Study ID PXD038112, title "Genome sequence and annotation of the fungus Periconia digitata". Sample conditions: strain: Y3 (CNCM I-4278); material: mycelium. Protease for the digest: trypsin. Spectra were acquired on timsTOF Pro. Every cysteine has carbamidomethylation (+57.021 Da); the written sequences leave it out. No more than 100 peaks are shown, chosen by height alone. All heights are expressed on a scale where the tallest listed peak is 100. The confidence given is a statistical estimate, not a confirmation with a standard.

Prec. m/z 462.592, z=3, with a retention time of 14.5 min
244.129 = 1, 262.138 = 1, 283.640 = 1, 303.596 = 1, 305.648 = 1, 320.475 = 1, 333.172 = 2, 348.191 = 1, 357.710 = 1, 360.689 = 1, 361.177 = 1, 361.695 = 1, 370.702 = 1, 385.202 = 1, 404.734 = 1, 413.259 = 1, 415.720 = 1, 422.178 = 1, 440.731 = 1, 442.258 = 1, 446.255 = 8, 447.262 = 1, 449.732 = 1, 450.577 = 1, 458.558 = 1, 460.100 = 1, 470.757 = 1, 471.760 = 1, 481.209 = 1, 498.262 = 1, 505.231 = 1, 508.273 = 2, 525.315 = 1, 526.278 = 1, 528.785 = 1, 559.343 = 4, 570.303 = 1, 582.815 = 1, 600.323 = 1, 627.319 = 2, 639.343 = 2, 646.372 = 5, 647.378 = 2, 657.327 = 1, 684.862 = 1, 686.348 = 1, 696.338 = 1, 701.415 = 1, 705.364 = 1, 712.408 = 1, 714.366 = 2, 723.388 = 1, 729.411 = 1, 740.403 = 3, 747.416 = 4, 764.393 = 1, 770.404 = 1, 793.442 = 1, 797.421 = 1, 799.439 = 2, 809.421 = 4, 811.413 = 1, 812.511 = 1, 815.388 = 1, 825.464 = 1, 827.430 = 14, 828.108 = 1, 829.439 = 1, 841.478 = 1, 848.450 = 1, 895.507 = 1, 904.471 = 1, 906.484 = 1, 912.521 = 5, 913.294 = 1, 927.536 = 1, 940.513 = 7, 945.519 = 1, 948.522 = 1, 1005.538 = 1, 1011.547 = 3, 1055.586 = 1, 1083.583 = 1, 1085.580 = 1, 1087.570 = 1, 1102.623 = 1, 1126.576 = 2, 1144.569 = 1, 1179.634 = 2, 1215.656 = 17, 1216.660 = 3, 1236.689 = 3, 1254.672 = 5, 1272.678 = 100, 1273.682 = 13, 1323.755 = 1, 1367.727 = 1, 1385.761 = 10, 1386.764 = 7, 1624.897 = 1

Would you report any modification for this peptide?
No, none to report.

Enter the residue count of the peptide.
The peptide has 13 residues.

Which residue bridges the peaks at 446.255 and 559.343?
The difference is 113.088, which corresponds to leucine or isoleucine (L/I), residue mass 113.084.

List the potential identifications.
LGNRPTTSILADK
P(correct): 99%
Close rivals: none found

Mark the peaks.
- y2-H2O+, 244.129
- y2+, 262.138
- y3+, 333.172
- b7-H2O++, 361.695
- b7++, 370.702
- y4+, 446.255
- y4+ isotope, 447.262
- b9++, 470.757
- y5+, 559.343
- b6+, 639.343
- y6+, 646.372
- y6+ isotope, 647.378
- a7+, 712.408
- y7-H2O+, 729.411
- b7+, 740.403
- y7+, 747.416
- a8+, 799.439
- b8-H2O+, 809.421
- b8+, 827.430
- a9+, 912.521
- b9+, 940.513
- y9+, 945.519
- y11+, 1215.656
- y11+ isotope, 1216.660
- y12-H2O+, 1254.672
- y12+, 1272.678
- y12+ isotope, 1273.682
- precursor+, 1385.761
- precursor+ isotope, 1386.764

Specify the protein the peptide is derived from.
Glucose-6-phosphate isomerase (PDIGIT_LOCUS10794, A0A9W4UKJ0), residues 465 to 477.

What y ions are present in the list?
y2, y3, y4, y5, y6, y7, y9, y11 and y12.

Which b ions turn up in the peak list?
b6, b7, b8 and b9.

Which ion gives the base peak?
m/z 1272.678 corresponds to y12+, i.e. the last 12 residues (GNRPTTSILADK), charge 1+.